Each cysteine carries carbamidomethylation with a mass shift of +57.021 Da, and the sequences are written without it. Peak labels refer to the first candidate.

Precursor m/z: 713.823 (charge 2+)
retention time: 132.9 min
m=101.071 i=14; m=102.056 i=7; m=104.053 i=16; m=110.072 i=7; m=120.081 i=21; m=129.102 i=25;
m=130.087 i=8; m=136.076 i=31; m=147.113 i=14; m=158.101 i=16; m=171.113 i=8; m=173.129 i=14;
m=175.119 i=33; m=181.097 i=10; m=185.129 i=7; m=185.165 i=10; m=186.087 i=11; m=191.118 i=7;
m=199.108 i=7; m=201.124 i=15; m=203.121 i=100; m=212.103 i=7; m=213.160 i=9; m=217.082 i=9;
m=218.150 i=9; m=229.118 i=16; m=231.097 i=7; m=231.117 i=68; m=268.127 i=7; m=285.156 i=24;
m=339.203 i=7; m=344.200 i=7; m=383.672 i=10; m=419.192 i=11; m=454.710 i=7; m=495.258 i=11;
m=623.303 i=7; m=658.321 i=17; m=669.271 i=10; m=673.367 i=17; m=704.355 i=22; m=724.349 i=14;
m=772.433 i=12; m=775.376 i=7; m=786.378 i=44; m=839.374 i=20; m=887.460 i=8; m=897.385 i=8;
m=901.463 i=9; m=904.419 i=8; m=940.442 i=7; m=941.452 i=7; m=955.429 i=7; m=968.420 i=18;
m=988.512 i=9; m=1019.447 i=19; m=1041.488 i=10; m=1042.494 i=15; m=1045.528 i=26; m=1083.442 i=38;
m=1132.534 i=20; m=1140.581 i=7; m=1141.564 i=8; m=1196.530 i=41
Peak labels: 175.12 = y1 | 623.30 = y5 | 724.35 = y6 | 839.37 = y7 | 968.42 = y8 | 1083.44 = y9 | 1196.53 = y10 | 231.12 = b2 | 344.20 = b3 | 775.38 = y7-CH4SO | 904.42 = y8-CH4SO | 1019.45 = y9-CH4SO | 1132.53 = y10-CH4SO | 203.12 = a2 | 102.06 = Imm-E | 104.05 = Imm-M
First choice: MVLDEDTMM[+15.9949]AVR [55%]; alternatively MVLDEDTM[+15.9949]MAVR [45%]
These differ only in where the modification sits.
Observed mass: 1425.631 Da

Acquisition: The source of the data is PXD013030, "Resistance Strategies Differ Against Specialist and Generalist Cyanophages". Experimental condition: organism: Synechococcus; treatment: cyanophage infection. Digestion of the proteins employed trypsin. Which instrument and fragmentation? Q Exactive and HCD.